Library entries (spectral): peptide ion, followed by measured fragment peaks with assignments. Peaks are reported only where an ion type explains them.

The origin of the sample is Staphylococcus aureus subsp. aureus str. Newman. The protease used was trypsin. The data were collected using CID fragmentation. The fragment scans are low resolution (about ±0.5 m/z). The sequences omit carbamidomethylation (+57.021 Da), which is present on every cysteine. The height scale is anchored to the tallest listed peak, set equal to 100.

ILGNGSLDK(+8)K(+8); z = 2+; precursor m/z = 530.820
199.2	18	a2
227.2	13	b2
273.2	5	y2-H2O
291.2	18	y2
406.3	2	y3
417.7	35	y8++
474.2	44	y9++
519.4	3	y4
521.7	39	precursor-H2O++
606.5	3	y5
663.5	10	y6
752.5	5	b8-H2O
753.6	6	b8-NH3
770.5	30	b8
771.5	8	b8 isotope
777.6	9	y7
816.5	9	y8-H2O
817.5	16	y8-NH3
818.4	4	y8-NH3 isotope
834.5	100	y8
835.5	9	y8 isotope
906.6	4	b9
947.6	9	y9
948.6	2	y9 isotope
Certainty: near certain, 99%

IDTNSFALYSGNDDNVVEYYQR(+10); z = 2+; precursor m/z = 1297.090
476.2	15	y3
639.4	25	y4
640.4	8	y4 isotope
678.3	7	b6
731.5	7	b7-H2O
750.4	6	y5-H2O
768.4	46	y5
769.4	12	y5 isotope
845.6	5	b8-NH3
867.5	32	y6
966.6	14	y7
1007.7	8	b9-H2O
1008.6	19	b9-NH3
1025.6	10	b9
1080.7	12	y8
1081.6	8	y8 isotope
1195.7	8	y9
1196.8	7	y9 isotope
1310.6	6	y10
1424.7	5	y11
1464.7	6	y12-NH3
1481.8	64	y12
1482.8	27	y12 isotope
1550.8	6	y13-H2O
1551.8	6	y13-NH3
1568.7	100	y13
1569.8	58	y13 isotope
1708.9	10	b16-H2O
1714.8	6	y14-NH3
1727.1	10	b16
1728.0	12	b16 isotope
1731.9	56	y14
1732.8	47	y14 isotope
1808.9	5	b17-NH3
1826.1	12	b17
1845.2	23	y15
1846.0	28	y15 isotope
1916.1	18	y16
1917.0	14	y16 isotope
1954.9	6	b18
Certainty: near certain, 99%